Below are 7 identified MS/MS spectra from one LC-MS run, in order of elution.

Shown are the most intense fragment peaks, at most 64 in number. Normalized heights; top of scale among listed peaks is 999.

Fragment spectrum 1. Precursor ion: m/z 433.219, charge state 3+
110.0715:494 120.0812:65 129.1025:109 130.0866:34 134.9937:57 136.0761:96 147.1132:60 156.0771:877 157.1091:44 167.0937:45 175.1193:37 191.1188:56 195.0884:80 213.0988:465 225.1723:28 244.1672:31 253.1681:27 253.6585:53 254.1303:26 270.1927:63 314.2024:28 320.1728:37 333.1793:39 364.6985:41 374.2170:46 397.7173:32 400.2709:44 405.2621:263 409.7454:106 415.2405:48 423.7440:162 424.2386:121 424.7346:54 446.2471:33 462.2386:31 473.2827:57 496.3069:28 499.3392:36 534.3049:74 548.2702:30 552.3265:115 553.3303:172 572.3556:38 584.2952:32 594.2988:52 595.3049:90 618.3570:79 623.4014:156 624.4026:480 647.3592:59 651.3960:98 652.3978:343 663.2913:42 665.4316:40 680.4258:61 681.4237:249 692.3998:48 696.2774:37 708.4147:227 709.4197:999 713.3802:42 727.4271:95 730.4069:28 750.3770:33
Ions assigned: 147.1132 (y1 +K) | 333.1793 (y3 +GE) | 167.0937 (y3++) | 548.2702 (y5 +NT) | 663.2913 (y6 +D) | 270.1927 (b2 +LR) | 534.3049 (b4 +TY) | 750.3770 (b6 +TD) | 129.1025 (y1-H2O) | 130.0866 (y1-NH3) | 253.1681 (b2-NH3) | 136.0761 (imm Y)
Putative peptide: LRTYTDNTGEK (90%)
Protein: Replication protein A (rpa, Q6LYF9); Protein's organism: Methanococcus maripaludis; Precursor neutral mass: 1296.635 Da; Order taken from the database: L1-R2, T3-Y4, N7-T8, G9-E10

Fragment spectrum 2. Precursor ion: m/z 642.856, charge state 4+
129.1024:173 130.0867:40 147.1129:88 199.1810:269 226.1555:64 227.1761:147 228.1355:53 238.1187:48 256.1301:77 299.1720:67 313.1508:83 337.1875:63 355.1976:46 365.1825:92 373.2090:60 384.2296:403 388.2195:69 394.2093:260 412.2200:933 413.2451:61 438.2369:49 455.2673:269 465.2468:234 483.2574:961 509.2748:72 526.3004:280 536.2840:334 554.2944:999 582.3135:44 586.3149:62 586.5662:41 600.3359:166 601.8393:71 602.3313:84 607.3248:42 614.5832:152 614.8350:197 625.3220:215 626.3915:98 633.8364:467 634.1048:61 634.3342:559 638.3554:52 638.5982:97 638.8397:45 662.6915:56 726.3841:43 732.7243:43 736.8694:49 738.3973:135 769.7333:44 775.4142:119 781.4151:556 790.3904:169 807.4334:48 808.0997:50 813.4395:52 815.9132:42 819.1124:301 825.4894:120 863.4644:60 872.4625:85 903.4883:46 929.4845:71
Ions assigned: 147.1129 (y1 +K) | 600.3359 (y5) | 825.4894 (y7 +PK) | 413.2451 (y7++) | 736.8694 (y13++) | 929.4845 (y16++ +KEK) | 662.6915 (y17+++ +K) | 738.3973 (y19+++ +NI) | 781.4151 (y20+++ +E) | 586.3149 (y20++++) | 819.1124 (y21+++ +L) | 614.5832 (y21++++) | 227.1761 (b2 +IL) | 872.4625 (b15++) | 808.0997 (b21+++) | 129.1024 (y1-H2O) | 130.0867 (y1-NH3) | 726.3841 (b12-NH3++) | 863.4644 (b15-H2O++) | 199.1810 (a2) | 638.3554 (prec-H2O++++) | 638.5982 (prec-NH3++++) | 586.5662 (y20++++ M+1) | 614.8350 (y21++++ M+1)
Putative peptide: ILENIKKEKQDESSTPKPQVEK (90%)
Protein: Protein-glutamate methylesterase/protein-glutamine glutaminase (cheB, P62647); Protein's organism: Methanococcus maripaludis; Precursor neutral mass: 2567.395 Da; Order taken from the database: N4-I5, K7-K9, Q10-T15, P16-K17, P18-E21

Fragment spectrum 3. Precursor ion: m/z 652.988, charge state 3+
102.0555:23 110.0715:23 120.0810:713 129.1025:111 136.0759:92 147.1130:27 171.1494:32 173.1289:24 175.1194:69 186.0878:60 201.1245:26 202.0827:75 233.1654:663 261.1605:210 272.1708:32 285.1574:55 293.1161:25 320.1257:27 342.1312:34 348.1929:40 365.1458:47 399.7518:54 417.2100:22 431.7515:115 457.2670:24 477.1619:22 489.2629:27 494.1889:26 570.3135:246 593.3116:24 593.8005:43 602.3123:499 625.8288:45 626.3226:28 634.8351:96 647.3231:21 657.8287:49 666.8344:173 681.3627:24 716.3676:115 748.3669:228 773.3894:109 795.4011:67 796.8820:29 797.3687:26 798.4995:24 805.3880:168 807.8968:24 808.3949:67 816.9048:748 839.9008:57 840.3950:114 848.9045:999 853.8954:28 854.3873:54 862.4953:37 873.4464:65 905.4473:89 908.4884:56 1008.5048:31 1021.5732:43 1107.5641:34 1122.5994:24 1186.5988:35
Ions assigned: 175.1194 (y1 +R) | 862.4953 (y7) | 431.7515 (y7++) | 489.2629 (y8++ +D) | 602.3123 (y10++ +PE) | 666.8344 (y11++ +E) | 748.3669 (y12++ +Y) | 805.3880 (y13++ +N) | 848.9045 (y14++ +S) | 905.4473 (y15++ +L) | 261.1605 (b2 +FL) | 348.1929 (b3 +S) | 798.4995 (y7-CH4SO) | 399.7518 (y7-CH4SO++) | 457.2670 (y8-CH4SO++) | 1186.5988 (y10-NH3) | 570.3135 (y10-CH4SO++) | 593.3116 (y10-H2O++) | 593.8005 (y10-NH3++) | 634.8351 (y11-CH4SO++) | 657.8287 (y11-H2O++) | 716.3676 (y12-CH4SO++) | 773.3894 (y13-CH4SO++) | 796.8820 (y13-NH3++) | 816.9048 (y14-CH4SO++) | 839.9008 (y14-H2O++) | 840.3950 (y14-NH3++) | 873.4464 (y15-CH4SO++) | 233.1654 (a2) | 173.1289 (int(LS-CO)) | 201.1245 (int(LS)) | 202.0827 (int(SN)) | 293.1161 (int(YE)) | 342.1312 (int(PED)) | 365.1458 (int(SNY)) | 494.1889 (int(SNYE)) | 102.0555 (imm E) | 120.0810 (imm F) | 136.0759 (imm Y)
Putative peptide: FLSNYEPEDIM[Oxidation]AVTRR (99%)
Protein: Small ribosomal subunit protein uS2 (rps2, Q6LZG2); Protein's organism: Methanococcus maripaludis; Precursor neutral mass: 1955.942 Da; Order taken from the database: P7-E8, I10-R15

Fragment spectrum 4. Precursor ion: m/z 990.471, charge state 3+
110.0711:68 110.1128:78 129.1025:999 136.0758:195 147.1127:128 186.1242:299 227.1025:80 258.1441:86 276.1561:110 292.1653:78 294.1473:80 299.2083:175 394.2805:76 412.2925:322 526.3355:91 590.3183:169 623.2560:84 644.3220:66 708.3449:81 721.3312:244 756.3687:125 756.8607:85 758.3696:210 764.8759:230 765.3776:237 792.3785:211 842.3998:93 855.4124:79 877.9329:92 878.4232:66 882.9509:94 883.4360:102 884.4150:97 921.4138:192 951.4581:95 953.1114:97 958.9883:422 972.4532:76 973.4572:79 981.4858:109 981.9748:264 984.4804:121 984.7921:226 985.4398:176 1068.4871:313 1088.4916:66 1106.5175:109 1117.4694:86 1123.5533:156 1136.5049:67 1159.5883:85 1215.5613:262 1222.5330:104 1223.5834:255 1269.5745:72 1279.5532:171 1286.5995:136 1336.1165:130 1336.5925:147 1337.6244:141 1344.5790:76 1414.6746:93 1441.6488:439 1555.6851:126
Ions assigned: 147.1127 (y1 +K) | 276.1561 (y2 +E) | 590.3183 (y5 +SNI) | 792.3785 (y7 +SD) | 921.4138 (y8 +E) | 1068.4871 (y9 +F) | 1215.5613 (y10 +F) | 1344.5790 (y11 +E) | 1441.6488 (y12 +P) | 721.3312 (y12++) | 1555.6851 (y13 +N) | 842.3998 (y14++ +K) | 1136.5049 (y18++) | 1222.5330 (y20++ +GD) | 1279.5532 (y21++ +N) | 1336.1165 (y22++ +I) | 299.2083 (b3 +IGK) | 412.2925 (b4 +I) | 526.3355 (b5 +N) | 1123.5533 (b10) | 1286.5995 (b11 +Y) | 1414.6746 (b12 +K) | 764.8759 (b13++ +N) | 877.9329 (b15++ +PE) | 951.4581 (b16++ +F) | 129.1025 (y1-H2O) | 258.1441 (y2-H2O) | 394.2805 (b4-H2O) | 1106.5175 (b10-NH3) | 1269.5745 (b11-NH3) | 756.3687 (b13-NH3++) | 984.4804 (prec-H2O+++) | 984.7921 (prec-NH3+++) | 186.1242 (int(GK)) | 227.1025 (int(PE)) | 292.1653 (int(YK)) | 136.0758 (imm Y) | 765.3776 (b13++ M+1)
Putative peptide: IGKINGDFDYYKNPEFFESDSNIEK (99%)
Protein: Chorismate synthase (aroC, Q6LXL7); Protein's organism: Methanococcus maripaludis; Precursor neutral mass: 2968.391 Da; Order taken from the database: I1-K3, G6-D7, F8-Y10, S19-D20, S21-I23

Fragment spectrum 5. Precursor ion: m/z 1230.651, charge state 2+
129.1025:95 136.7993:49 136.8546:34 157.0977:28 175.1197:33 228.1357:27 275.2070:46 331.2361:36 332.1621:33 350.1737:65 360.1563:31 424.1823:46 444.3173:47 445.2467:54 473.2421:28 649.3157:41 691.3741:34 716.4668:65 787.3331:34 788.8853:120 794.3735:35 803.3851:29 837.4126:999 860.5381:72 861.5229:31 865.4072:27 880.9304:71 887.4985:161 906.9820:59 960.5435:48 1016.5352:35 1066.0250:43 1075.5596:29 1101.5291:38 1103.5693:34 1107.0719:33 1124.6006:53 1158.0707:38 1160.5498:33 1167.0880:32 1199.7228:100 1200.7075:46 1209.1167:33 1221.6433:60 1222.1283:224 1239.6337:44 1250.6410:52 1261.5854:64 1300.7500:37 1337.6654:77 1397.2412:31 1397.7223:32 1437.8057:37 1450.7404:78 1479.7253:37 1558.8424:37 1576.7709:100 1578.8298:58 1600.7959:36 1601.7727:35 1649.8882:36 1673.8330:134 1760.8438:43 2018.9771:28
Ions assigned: 275.2070 (y2 +KK) | 860.5381 (y7) | 1199.7228 (y10 +PEI) | 1300.7500 (y11 +T) | 1437.8057 (y12 +H) | 649.3157 (b6) | 1160.5498 (b11) | 1261.5854 (b12 +T) | 1600.7959 (b15 +PEI) | 129.1025 (y1-H2O) | 1221.6433 (prec-H2O++) | 1222.1283 (prec-NH3++)
Putative peptide: FVSSLDAMTAHTPEIPFDLIKK (90%)
Protein: GMP synthase [glutamine-hydrolyzing] subunit B (guaAB, Q6LYU3); Protein's organism: Methanococcus maripaludis; Precursor neutral mass: 2459.287 Da; Order taken from the database: F1-D6, A7-A10, P13-I15, P16-I20
Probable second peptide in the scan: TFTIADYAKLDFDEDSGKIALK/2 at m/z 1231.13, with 331.2361 (y3) | 350.1737 (b3) | 444.3173 (y4) | 716.4668 (y7) | 1075.5596 (y10) | 1124.6006 (b10) | 1337.6654 (y12) | 1450.7404 (y13) | 1578.8298 (y14)

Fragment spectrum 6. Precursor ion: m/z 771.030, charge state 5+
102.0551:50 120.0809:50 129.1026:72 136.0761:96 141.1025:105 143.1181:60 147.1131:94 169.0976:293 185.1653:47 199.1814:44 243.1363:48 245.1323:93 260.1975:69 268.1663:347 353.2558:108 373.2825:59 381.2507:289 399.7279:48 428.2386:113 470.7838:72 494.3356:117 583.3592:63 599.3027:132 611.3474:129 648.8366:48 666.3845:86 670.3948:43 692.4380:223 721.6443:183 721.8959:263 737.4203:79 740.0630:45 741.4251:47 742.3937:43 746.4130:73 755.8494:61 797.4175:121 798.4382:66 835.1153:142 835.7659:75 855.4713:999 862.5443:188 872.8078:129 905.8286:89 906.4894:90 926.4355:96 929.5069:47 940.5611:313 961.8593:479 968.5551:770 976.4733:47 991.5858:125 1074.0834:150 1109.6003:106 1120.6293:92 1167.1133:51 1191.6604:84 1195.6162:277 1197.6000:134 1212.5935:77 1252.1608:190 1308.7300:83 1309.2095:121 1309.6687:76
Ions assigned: 147.1131 (y1 +K) | 260.1975 (y2 +I) | 373.2825 (y3 +L) | 692.4380 (y6 +GYV) | 862.5443 (y8 +GL) | 991.5858 (y9 +E) | 1120.6293 (y10 +E) | 1191.6604 (y11 +A) | 1074.0834 (y20++) | 1109.6003 (y21++ +A) | 740.0630 (y21+++) | 1167.1133 (y22++ +D) | 1195.6162 (y23++ +G) | 797.4175 (y23+++) | 1252.1608 (y24++ +I) | 835.1153 (y24+++) | 872.8078 (y25+++ +I) | 905.8286 (y26+++ +V) | 929.5069 (y27+++ +A) | 961.8593 (y28+++ +P) | 583.3592 (b5) | 670.3948 (b6 +S) | 741.4251 (b7 +A) | 399.7279 (b8++ +G) | 855.4713 (b9 +G) | 428.2386 (b9++) | 968.5551 (b10 +I) | 129.1026 (y1-H2O) | 666.3845 (b14-NH3++) | 940.5611 (a10) | 141.1025 (int(PA-CO)) | 169.0976 (int(PA)) | 243.1363 (int(EI)) | 268.1663 (int(GIP)) | 381.2507 (int(IPAV)) | 494.3356 (int(PAVII)) | 102.0551 (imm E) | 136.0761 (imm Y)
Putative peptide: AREILSAGGIPAVIIGDAPGIKDKDAMAEEGLGYVLIK (99%)
Protein: F420-dependent methylenetetrahydromethanopterin dehydrogenase (mtd, Q6M099); Protein's organism: Methanococcus maripaludis; Precursor neutral mass: 3850.114 Da; Order taken from the database: A1-L5, P19-M27, G31-L32, G33-V35

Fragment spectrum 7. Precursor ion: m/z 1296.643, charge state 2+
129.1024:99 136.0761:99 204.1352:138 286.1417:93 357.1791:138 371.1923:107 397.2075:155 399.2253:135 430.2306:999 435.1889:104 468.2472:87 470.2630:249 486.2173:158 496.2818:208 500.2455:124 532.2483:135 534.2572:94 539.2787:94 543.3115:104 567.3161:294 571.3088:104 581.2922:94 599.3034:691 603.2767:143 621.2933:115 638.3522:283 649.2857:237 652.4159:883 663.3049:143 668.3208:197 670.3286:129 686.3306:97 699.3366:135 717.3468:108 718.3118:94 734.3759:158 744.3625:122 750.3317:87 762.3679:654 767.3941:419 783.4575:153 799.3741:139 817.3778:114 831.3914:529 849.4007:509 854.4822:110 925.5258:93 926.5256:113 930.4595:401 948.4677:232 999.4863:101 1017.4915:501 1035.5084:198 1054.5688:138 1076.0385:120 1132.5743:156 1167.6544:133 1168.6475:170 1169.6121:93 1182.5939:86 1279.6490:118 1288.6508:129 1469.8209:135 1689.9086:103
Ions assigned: 652.4159 (y6) | 783.4575 (y7 +M) | 854.4822 (y8 +A) | 925.5258 (y9 +A) | 1054.5688 (y10 +E) | 1167.6544 (y11 +I) | 136.0761 (imm Y) | 1168.6475 (y11 M+1)
Putative peptide: TGYQYSGM[Oxidation]GYTTVIEAAMPPLVAR (90%)
Protein: Tungsten containing formylmethanofuran dehydrogenase, subunit A (fwdA, Q6LXU8); Protein's organism: Methanococcus maripaludis; Precursor neutral mass: 2591.271 Da; Order taken from the database: T1-V13, P19-R24

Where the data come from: The study's record names Nitratidesulfovibrio vulgaris str. Hildenborough and Methanococcus maripaludis S2. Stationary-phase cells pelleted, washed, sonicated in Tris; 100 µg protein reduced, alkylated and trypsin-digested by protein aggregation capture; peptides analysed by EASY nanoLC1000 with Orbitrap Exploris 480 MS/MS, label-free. The proteins were cleaved with trypsin. These are HCD spectra acquired on Orbitrap Exploris 480.